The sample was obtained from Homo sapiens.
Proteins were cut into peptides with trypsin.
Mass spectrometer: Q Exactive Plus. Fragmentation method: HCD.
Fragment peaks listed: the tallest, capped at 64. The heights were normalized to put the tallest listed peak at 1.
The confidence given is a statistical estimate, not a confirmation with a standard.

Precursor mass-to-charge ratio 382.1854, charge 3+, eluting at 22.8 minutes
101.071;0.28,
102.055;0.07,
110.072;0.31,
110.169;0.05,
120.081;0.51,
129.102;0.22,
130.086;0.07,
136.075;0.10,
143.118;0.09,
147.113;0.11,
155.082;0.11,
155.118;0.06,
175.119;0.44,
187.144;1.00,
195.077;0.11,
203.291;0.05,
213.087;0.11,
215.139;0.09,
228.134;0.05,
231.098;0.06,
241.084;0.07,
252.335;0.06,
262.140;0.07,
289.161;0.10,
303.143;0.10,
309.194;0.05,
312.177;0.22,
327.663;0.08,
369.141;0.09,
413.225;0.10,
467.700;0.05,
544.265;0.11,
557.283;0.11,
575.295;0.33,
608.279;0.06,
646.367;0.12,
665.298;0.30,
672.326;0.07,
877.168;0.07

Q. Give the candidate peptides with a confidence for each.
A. TIEEQMTHR
Posterior probability: 0.99
Next best: none

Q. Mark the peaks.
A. y1 175.119 | y2 312.177 | y3 413.225 | y4 544.265 | y5 672.326 | b2 215.139 | y5-H2O(2+) 327.663 | a2 187.144 | immonium Q 101.071 | immonium E 102.055 | immonium H 110.072